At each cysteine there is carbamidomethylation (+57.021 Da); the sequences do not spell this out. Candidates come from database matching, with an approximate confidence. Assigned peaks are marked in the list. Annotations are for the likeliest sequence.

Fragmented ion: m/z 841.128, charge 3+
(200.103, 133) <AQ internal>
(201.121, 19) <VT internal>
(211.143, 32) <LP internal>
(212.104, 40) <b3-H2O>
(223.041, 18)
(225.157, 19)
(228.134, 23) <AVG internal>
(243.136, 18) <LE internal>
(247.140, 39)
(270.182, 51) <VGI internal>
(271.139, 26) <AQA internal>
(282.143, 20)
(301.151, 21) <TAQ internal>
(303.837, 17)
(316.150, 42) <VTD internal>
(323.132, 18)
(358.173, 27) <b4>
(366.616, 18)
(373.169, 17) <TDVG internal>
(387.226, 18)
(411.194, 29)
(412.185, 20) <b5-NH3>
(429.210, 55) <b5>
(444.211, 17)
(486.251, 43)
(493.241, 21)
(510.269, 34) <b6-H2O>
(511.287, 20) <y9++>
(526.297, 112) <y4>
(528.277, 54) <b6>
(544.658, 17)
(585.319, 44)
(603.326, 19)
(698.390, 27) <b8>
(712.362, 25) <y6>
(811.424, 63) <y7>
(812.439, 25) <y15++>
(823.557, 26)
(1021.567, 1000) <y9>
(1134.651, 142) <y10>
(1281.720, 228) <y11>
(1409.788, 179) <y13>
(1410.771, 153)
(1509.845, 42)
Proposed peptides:
#1 GTAQAVGIVTDVGAFLPIVADHLEK, confident
PTMs: none; Explained intensity: 81%; Bonds covered: 12 of 24; Taxon: Nitrososphaera viennensis; Residues whose order the peaks leave open: G1-Q4, G7-I8, V9-T10, D11-V12, G13-A14, P17-I18, A20-D21, H22-K25

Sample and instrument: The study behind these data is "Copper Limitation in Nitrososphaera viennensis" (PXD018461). The analysed material came from Nitrososphaera viennensis EN76. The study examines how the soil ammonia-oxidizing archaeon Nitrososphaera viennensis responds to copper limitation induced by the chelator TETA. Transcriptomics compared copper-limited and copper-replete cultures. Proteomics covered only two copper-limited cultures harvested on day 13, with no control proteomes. Recorded for this sample: strain: EN76; material: cells; treatment: copper limitation (TETA chelator); time: 13 days; extract: TRIzol protein extract. Protease for the digest: trypsin. Run on Q Exactive Plus. Charge deconvolution was applied to those fragments whose charge was readable.